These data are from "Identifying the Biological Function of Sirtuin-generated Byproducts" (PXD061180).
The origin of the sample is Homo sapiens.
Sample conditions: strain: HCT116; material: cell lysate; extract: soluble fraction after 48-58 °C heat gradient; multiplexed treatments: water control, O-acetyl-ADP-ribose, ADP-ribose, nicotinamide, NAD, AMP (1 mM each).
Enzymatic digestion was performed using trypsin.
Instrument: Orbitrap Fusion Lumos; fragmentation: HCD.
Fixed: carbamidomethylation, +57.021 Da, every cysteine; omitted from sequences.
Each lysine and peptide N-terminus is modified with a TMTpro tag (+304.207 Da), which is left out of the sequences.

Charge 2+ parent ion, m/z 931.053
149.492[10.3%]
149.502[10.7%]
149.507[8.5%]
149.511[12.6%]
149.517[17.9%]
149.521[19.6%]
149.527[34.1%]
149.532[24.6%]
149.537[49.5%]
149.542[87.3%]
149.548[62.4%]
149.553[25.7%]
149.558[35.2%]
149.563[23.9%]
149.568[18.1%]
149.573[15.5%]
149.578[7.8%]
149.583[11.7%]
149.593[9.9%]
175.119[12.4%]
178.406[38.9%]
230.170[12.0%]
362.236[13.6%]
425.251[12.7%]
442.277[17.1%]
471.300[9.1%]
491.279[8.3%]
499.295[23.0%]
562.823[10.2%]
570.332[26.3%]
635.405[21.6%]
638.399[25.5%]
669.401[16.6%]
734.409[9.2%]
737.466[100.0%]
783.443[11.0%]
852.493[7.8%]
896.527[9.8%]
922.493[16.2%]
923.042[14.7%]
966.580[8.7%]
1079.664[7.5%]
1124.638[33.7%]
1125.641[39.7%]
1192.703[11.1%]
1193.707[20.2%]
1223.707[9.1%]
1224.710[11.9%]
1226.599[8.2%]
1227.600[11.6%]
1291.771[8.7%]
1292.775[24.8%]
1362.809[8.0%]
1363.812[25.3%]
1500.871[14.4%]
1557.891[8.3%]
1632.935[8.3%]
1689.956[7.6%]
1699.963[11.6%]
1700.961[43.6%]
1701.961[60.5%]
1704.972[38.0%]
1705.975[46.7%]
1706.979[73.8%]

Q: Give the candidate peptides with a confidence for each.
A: GHAVNLLDVPVPVAR
Confidence: firm, 99%

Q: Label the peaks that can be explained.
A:
m/z 175.119: y1+ +R
m/z 442.277: y4+ +PVA
m/z 638.399: y6+ +PV
m/z 737.466: y7+ +V
m/z 852.493: y8+ +D
m/z 1192.703: y11+ +NLL
m/z 1291.771: y12+ +V
m/z 1362.809: y13+ +A
m/z 362.236: b1+ +G
m/z 499.295: b2+ +H
m/z 570.332: b3+ +A
m/z 669.401: b4+ +V
m/z 783.443: b5+ +N
m/z 896.527: b6+ +L
m/z 1124.638: b8+ +LD
m/z 562.823: b8++
m/z 1223.707: b9+ +V
m/z 425.251: y4-NH3+
m/z 471.300: a2+
m/z 1125.641: b8+ M+1
m/z 1224.710: b9+ M+1

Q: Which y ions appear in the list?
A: y1, y4, y6, y7, y8, y11, y12 and y13.